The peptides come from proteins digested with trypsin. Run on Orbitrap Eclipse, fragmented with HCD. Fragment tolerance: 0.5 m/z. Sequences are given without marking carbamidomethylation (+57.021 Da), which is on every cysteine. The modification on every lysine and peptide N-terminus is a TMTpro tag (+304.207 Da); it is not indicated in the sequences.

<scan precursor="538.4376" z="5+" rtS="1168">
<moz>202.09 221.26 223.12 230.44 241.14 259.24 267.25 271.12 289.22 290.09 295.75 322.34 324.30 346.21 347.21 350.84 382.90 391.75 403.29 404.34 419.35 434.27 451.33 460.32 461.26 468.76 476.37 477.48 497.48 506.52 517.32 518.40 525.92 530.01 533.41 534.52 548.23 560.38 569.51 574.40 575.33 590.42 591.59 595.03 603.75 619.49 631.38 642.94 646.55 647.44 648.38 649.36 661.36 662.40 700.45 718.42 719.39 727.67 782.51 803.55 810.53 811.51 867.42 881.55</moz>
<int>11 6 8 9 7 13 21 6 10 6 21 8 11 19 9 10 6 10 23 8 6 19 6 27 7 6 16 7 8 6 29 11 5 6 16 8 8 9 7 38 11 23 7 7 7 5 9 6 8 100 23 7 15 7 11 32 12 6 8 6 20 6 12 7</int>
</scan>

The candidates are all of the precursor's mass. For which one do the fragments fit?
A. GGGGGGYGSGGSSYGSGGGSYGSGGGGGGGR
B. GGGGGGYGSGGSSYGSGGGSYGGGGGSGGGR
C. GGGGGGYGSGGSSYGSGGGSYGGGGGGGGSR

A, sequence GGGGGGYGSGGSSYGSGGGSYGSGGGGGGGR. Tally of matched b and y ions: 19 for A, 12 for B and 10 for C.

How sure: firm, 99%
Assigned peaks:
259.24,y7 2+
289.22,y3
346.21,y4
403.29,y5
404.34,y5 M+1
419.35,b2
460.32,y6
461.26,y6 M+1
476.37,b3
477.48,b3 M+1
517.32,y7
518.40,y7 M+1
533.41,b4
574.40,y8
575.33,y8 M+1
590.42,b5
591.59,b5 M+1
647.44,b6
648.38,b6 M+1
661.36,y9
662.40,y9 M+1
718.42,y10
719.39,y10 M+1
782.51,a7
810.53,b7
811.51,b7 M+1
867.42,b8
881.55,y11